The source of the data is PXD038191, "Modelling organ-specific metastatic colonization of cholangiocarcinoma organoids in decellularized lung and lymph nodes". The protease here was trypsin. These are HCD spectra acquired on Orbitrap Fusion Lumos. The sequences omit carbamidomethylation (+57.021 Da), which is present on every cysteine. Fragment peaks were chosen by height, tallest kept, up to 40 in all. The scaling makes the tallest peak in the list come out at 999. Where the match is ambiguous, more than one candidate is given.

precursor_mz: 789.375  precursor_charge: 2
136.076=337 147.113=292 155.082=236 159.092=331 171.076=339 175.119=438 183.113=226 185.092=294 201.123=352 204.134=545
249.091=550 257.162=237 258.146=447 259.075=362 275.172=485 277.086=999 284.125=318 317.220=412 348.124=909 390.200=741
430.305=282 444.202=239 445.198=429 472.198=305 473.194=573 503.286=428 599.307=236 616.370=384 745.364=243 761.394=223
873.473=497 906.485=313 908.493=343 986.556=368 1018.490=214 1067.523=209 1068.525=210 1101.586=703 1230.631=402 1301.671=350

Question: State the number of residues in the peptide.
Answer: 13 residues in total.

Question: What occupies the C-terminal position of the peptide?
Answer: Residue: lysine (K).

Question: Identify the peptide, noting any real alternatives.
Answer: M(ox)EAEN(deam)LEQLIDQK [firm]

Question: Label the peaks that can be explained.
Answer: y1 (147.113), a2 (249.091), y2-H2O (257.162), y2-NH3 (258.146), b2-H2O (259.075), y2 (275.172), b2 (277.086), b3-CH4SO (284.125), b3 (348.124), y3 (390.200), y4 (503.286), y5 (616.370), y7 (873.473), y8 (986.556), y9 (1101.586), y10 (1230.631), y11 (1301.671)

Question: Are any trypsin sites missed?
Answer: None present.

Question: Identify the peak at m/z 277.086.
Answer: m/z 277.086 is identified as b2, representing the first 2 residues (ME), charge 1+.

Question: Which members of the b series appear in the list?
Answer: b2 and b3.

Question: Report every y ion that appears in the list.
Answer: y1, y2, y3, y4, y5, y7, y8, y9, y10 and y11.